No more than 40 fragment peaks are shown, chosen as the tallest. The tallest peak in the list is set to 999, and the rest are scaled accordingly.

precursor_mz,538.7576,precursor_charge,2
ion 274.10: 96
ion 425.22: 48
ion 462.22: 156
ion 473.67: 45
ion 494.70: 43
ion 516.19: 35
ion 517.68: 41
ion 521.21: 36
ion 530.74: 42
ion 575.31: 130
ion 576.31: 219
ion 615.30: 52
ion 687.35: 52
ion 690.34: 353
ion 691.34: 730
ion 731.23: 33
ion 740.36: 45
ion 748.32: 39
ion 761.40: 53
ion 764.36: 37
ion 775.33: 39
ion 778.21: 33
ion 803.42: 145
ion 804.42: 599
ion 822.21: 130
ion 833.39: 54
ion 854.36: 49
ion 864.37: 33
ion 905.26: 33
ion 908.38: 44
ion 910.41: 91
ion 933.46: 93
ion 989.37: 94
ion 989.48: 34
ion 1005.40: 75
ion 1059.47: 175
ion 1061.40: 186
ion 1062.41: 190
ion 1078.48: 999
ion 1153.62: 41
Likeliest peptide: SGEIDIAESR
Confidence: 0.99
Elemental formula: C43H73N13O19
Precursor mass error: -12.9 ppm
Source protein: GH16 domain-containing protein (PDIGIT_LOCUS10897, A0A9W4UMK5)
Measured neutral mass: 1075.501 Da
Peak annotations:
ion 274.10: 96 b3
ion 425.22: 48 unknown
ion 462.22: 156 y4
ion 473.67: 45 unknown
ion 494.70: 43 unknown
ion 516.19: 35 unknown
ion 517.68: 41 unknown
ion 521.21: 36 unknown
ion 530.74: 42 unknown
ion 575.31: 130 y5
ion 576.31: 219 unknown
ion 615.30: 52 b6
ion 687.35: 52 unknown
ion 690.34: 353 y6
ion 691.34: 730 unknown
ion 731.23: 33 unknown
ion 740.36: 45 unknown
ion 748.32: 39 unknown
ion 761.40: 53 unknown
ion 764.36: 37 unknown
ion 775.33: 39 unknown
ion 778.21: 33 unknown
ion 803.42: 145 y7
ion 804.42: 599 unknown
ion 822.21: 130 unknown
ion 833.39: 54 unknown
ion 854.36: 49 unknown
ion 864.37: 33 unknown
ion 905.26: 33 unknown
ion 908.38: 44 unknown
ion 910.41: 91 unknown
ion 933.46: 93 unknown
ion 989.37: 94 unknown
ion 989.48: 34 y9
ion 1005.40: 75 unknown
ion 1059.47: 175 unknown
ion 1061.40: 186 unknown
ion 1062.41: 190 unknown
ion 1078.48: 999 unknown
ion 1153.62: 41 unknown

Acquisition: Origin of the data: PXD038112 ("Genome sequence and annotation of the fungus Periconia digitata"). Taxon: Periconia digitata. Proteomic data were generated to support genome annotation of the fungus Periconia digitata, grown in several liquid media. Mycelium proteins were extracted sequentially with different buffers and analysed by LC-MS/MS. Experimental condition: strain: Y3 (CNCM I-4278); material: mycelium. The digest was prepared with trypsin. Mass spectrometer: timsTOF Pro.